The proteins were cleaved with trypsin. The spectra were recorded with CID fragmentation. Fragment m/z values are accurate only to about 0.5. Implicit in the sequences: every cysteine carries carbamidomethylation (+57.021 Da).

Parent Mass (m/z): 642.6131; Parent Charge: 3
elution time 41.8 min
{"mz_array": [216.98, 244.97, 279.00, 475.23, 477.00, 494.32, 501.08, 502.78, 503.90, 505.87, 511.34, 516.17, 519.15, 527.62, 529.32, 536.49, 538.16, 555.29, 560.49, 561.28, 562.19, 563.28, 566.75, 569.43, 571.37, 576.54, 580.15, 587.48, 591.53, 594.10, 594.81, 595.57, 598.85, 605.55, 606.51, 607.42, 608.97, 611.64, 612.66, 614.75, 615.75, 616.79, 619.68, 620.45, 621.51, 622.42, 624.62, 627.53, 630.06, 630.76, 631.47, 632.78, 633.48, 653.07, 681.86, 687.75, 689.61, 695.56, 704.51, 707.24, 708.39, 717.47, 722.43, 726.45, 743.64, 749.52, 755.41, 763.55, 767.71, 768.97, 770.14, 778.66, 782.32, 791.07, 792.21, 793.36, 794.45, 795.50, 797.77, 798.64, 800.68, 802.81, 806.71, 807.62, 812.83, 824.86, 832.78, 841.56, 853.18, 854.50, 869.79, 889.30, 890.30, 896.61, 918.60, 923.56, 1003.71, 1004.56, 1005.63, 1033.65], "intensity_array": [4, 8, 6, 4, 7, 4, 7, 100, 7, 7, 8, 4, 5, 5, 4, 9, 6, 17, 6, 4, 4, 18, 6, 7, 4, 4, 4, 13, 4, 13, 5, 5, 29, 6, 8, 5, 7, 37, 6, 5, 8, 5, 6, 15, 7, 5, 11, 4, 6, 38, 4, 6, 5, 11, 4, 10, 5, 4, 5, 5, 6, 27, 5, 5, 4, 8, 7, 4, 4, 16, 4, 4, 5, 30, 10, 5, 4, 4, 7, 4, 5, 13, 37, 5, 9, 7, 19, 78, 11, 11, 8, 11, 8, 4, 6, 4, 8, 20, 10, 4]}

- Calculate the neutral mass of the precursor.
  (m/z − 1.00728) × 3 = 1924.817 Da.

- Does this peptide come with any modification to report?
  No, none.

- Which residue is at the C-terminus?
  Lysine, symbol K.

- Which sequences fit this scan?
  DETFEMYRSFTAEDGK - near certain

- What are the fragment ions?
  - y5, 519.15
- y6, 620.45
- y8, 854.50
- y10(2+), 587.48
- y11(2+), 653.07
- y12(2+), 717.47
- y13(2+), 791.07
- y14(2+), 841.56
- y6 iso1, 621.51

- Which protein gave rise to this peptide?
  Cell wall-associated protease (wprA, P54423), residues 99 to 114.

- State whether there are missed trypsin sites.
  Count: 1. Location: after R8.

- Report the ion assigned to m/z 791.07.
  m/z 791.07 is identified as y13(2+), representing the last 13 residues (FEMYRSFTAEDGK), charge 2+.